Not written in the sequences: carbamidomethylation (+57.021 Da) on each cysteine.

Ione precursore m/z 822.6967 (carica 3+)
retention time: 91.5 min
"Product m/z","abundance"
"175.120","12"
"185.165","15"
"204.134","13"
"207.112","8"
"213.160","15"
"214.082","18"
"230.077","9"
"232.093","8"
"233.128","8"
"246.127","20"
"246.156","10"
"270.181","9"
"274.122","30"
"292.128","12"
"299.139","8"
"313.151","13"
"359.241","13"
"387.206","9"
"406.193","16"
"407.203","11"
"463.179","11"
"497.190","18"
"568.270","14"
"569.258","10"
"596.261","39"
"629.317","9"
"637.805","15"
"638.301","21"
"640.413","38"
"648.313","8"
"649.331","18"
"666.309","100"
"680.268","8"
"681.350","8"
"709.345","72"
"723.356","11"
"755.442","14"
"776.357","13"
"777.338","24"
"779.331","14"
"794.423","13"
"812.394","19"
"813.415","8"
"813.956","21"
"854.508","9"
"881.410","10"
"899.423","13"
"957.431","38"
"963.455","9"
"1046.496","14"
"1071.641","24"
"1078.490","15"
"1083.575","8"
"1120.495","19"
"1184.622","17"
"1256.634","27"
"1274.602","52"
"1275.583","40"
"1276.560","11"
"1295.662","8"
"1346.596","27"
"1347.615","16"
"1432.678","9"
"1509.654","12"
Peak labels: y2 = 204.134 | y4 = 406.193 | y5 = 569.258 | y6 = 666.309 | y8 = 957.431 | y9 = 1120.495 | b3 = 407.203 | b5 = 649.331 | b6 = 812.394 | b7 = 899.423 | b8 = 1046.496 | b11 = 1346.596 | b12 = 1509.654 | y7-H2O = 776.357 | y7-NH3 = 777.338 | b7-H2O = 881.410 | internal PYSD = 463.179
Possible identities:
  SYRLEYSFNDAYYQPYSDGK (0.90)
Mods: none
Precursor error: -5.2 ppm
Source protein: F5/8 type C domain-containing protein (NEMVEDRAFT_v1g129973, A7SSH2)
Organism: Nematostella vectensis
Measured neutral mass: 2465.068 Da
Order taken from the database: S1-R3, L4-E5, N9-A11, Y13-Q14, S17-D18, G19-K20

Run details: The sample was taken from Nematostella vectensis. Proteins were digested with trypsin. Instrument: Q Exactive, HCD.